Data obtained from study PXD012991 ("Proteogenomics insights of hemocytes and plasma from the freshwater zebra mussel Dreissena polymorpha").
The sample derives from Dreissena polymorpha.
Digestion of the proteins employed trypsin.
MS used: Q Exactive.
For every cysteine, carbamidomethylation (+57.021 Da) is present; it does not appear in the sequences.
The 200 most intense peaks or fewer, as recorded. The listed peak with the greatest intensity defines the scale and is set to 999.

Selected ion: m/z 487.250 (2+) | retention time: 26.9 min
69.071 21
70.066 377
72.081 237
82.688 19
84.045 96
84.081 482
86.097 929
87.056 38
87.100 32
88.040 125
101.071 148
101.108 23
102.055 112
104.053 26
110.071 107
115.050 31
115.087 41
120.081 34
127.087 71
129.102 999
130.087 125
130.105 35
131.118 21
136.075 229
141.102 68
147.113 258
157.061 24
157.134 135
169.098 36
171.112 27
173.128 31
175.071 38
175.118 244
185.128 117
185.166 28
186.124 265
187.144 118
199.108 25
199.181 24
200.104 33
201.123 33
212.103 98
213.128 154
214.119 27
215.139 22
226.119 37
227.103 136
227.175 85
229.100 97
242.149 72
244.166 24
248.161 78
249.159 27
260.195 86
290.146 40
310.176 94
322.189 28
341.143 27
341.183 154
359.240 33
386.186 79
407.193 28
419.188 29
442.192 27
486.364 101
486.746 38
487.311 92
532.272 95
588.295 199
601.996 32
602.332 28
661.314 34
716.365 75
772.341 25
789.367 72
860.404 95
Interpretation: IAQELEDR (99%)
PTMs: none
Calculated mass: 972.4876 Da
Bonds covered: 7 of 7
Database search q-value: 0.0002
Measured neutral mass: 972.485 Da
Identified fragments: 175.118 -> y1 | 290.146 -> y2 | 419.188 -> y3 | 532.272 -> y4 | 661.314 -> y5 | 789.367 -> y6 | 860.404 -> y7 | 185.128 -> b2 | 772.341 -> y6-NH3 | 386.186 -> y6-H2O(2+) | 157.134 -> a2 | 84.045 -> Imm-E-H2O | 86.097 -> Imm-L/I | 88.040 -> Imm-D | 101.071 -> Imm-Q | 102.055 -> Imm-E | 87.100 -> Imm-L/I isotope